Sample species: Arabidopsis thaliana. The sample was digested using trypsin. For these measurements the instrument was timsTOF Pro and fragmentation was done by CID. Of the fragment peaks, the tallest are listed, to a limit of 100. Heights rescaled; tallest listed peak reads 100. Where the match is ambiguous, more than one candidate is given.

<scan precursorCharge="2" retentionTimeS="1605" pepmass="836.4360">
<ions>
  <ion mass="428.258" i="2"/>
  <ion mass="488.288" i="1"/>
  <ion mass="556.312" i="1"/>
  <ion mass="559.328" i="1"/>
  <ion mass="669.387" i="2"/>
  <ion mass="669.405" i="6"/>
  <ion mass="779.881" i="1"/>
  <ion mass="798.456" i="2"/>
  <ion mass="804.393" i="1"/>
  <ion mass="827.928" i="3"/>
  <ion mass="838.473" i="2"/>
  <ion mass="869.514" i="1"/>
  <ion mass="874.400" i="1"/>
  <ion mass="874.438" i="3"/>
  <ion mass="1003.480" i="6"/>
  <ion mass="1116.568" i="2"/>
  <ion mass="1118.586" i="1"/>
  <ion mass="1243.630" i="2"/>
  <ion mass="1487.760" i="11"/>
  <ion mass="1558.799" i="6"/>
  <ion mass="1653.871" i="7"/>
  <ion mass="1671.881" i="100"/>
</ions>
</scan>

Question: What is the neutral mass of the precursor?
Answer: With 1.00728 as the proton mass, (m/z − 1.00728) × 2 = 1670.857 Da.

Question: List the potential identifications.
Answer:
* LAKDQIEAEDAEIAR, 0.99

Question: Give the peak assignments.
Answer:
  428.258 b4
  488.288 y4
  556.312 b5
  559.328 y5
  669.387 b6
  779.881 y14^2
  798.456 b7
  827.928 parent-NH3^2
  874.438 y8
  1003.480 y9
  1116.568 y10
  1487.760 y13
  1558.799 y14
  1671.881 parent

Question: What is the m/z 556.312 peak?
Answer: The peak at m/z 556.312 is assigned to b5, which represents the first 5 residues (LAKDQ), charge 1+.

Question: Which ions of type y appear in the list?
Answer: y4, y5, y8, y9, y10, y13 and y14.

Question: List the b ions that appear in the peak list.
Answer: b4, b5, b6 and b7.